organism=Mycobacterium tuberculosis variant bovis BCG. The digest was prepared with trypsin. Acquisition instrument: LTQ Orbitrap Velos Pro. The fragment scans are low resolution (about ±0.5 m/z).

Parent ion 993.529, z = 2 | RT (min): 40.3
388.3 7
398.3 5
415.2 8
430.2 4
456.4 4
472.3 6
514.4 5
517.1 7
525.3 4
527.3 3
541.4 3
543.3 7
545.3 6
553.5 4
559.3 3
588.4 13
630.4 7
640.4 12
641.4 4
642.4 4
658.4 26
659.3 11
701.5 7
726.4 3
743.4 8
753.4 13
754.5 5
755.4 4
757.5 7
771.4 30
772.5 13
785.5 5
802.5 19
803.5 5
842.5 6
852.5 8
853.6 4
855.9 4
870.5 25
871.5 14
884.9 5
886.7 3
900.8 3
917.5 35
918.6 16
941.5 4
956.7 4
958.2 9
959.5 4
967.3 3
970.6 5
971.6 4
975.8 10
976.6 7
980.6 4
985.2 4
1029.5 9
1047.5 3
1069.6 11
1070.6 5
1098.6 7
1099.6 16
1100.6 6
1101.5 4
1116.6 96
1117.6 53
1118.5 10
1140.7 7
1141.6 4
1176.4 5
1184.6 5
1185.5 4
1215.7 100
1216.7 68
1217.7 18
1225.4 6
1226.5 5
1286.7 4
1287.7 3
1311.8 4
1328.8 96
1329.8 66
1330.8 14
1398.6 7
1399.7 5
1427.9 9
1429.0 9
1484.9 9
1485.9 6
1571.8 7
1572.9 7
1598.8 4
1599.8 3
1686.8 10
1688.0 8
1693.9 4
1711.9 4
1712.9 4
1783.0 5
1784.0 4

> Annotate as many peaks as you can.
388.3 -> y4+ | 415.2 -> b3+ | 541.4 -> b5-H2O+ | 559.3 -> b5+ | 588.4 -> y6+ | 630.4 -> a6+ | 640.4 -> b6-H2O+ | 641.4 -> b6-H2O+ 13C | 658.4 -> b6+ | 659.3 -> b6+ 13C | 701.5 -> y7+ | 743.4 -> a7+ | 753.4 -> b7-H2O+ | 754.5 -> b7-H2O+ 13C | 771.4 -> b7+ | 772.5 -> b7+ 13C | 785.5 -> y8-NH3+ | 802.5 -> y8+ | 803.5 -> y8+ 13C | 842.5 -> a8+ | 852.5 -> b8-H2O+ | 853.6 -> b8-H2O+ 13C | 870.5 -> b8+ | 871.5 -> b8+ 13C | 917.5 -> y9+ | 918.6 -> y9+ 13C | 980.6 -> b9-H2O+ | 1069.6 -> b10+ | 1070.6 -> b10+ 13C | 1098.6 -> y11-H2O+ | 1099.6 -> y11-NH3+ | 1100.6 -> y11-NH3+ 13C | 1116.6 -> y11+ | 1117.6 -> y11+ 13C | 1184.6 -> b11+ | 1185.5 -> b11+ 13C | 1215.7 -> y12+ | 1216.7 -> y12+ 13C | 1311.8 -> y13-NH3+ | 1328.8 -> y13+ | 1329.8 -> y13+ 13C | 1398.6 -> b13+ | 1399.7 -> b13+ 13C | 1427.9 -> y14+ | 1429.0 -> y14+ 13C | 1484.9 -> y15+ | 1485.9 -> y15+ 13C | 1571.8 -> y16+ | 1572.9 -> y16+ 13C | 1598.8 -> b15+ | 1599.8 -> b15+ 13C | 1686.8 -> y17+ | 1688.0 -> y17+ 13C | 1693.9 -> b16-H2O+ | 1711.9 -> b16+ | 1712.9 -> b16+ 13C

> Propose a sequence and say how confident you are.
WLDSGVIVQADTLAELAGK 99%

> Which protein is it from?
3-oxosteroid 1-dehydrogenase (kstD, P71864), residues 410 to 428.

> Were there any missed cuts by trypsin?
Count: 0.

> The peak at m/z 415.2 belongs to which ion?
m/z: 415.2 | Ion: b3+ | Description: the first 3 residues (WLD), charge 1+